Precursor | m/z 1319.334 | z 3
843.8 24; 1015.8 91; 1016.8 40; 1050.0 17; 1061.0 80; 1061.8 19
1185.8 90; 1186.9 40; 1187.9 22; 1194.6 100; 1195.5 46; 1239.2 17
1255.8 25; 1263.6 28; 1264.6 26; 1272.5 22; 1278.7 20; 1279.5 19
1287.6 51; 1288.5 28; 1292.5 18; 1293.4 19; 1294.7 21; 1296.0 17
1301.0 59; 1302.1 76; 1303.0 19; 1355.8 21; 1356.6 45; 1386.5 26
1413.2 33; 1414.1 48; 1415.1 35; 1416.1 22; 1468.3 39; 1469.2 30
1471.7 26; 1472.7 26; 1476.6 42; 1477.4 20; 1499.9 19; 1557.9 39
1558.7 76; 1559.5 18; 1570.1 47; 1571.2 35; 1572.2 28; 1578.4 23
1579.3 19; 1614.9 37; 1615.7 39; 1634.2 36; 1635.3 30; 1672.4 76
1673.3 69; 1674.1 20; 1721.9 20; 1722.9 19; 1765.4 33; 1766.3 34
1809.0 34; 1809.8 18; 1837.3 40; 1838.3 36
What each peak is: 843.8 y8, 1015.8 y10 +GD, 1185.8 y12 +GL, 1301.0 y13 +D, 1414.1 y14 +L, 1634.2 y16 +GY, 1061.0 y20^2, 1287.6 y24^2, 1476.6 y27^2 +QLH, 1570.1 b13, 1837.3 b16 +PGI, 1272.5 b22^2, 1386.5 b24^2 +LD, 1471.7 b26^2 +GL, 1499.9 b27^2 +G, 1263.6 b22-H2O^2, 1016.8 y10 M+1, 1186.9 y12 M+1, 1571.2 b13 M+1, 1635.3 y16 M+1, 1838.3 b16 M+1
Leading candidate: LNLSSVDLYQLHWPGIWGNEGYLDGLGDAVEQGLVK (90%)
Modified residues: none
Chemical formula: C181H271N45O55
Matched intensity: 40%
Bonds covered: 11 of 35
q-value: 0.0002
Observed mass: 3954.980 Da
Order taken from the database: L1-Y9, Q10-H12, P14-I16, W17-E20, G21-Y22, G25-L26, A29-K36

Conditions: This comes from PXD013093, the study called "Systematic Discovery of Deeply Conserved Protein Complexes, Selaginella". Sample from Selaginella moellendorffii. Cleaved with trypsin. The mass spectrometer used for acquisition was Orbitrap Fusion Lumos. MS2 resolution: low (0.5 m/z tolerance).